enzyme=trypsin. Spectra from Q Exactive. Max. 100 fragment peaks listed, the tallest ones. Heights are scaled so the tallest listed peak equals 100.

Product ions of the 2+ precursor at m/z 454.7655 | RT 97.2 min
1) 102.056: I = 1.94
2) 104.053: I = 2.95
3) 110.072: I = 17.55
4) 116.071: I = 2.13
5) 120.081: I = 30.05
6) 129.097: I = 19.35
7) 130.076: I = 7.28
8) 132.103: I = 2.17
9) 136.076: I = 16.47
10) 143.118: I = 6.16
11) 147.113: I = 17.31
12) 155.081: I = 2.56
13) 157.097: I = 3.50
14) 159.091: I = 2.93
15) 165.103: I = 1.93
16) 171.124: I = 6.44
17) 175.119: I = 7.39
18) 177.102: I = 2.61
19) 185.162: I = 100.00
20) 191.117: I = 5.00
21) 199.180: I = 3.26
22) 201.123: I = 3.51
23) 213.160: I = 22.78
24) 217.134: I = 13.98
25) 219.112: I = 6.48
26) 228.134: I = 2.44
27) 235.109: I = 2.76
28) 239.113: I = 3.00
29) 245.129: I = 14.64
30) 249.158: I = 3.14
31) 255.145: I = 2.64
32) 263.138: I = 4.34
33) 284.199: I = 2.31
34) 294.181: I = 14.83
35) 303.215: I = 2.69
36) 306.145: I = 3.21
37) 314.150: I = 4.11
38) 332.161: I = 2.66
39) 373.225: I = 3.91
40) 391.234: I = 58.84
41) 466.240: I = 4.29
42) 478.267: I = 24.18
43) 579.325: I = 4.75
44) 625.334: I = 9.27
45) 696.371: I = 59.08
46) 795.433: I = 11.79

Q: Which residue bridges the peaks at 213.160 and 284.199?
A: The gap amounts to 71.039; the matching residue is alanine (A) at residue mass 71.037.

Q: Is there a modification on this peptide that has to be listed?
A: No.

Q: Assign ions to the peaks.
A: y1 147.113, y2 294.181, y3 391.234, y4 478.267, y5 625.334, y6 696.371, y7 795.433, b2 213.160, b3 284.199, y3-H2O 373.225, a2 185.162, int. AF-CO 191.117, int. PF-CO 217.134, int. AF 219.112, int. FS 235.109, int. PF 245.129, int. AFS 306.145, int. FSP-H2O 314.150, int. FSP 332.161, imm(F) 120.081

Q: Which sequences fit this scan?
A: LVAFSPFK
P(correct): 0.99
Runners-up: none close

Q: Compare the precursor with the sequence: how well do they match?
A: The error is -0.3 ppm, given a calculated m/z of 454.7656.

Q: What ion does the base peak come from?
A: The peak at m/z 185.162 is the ion a2, which here means the first 2 residues (LV), charge 1+, minus CO.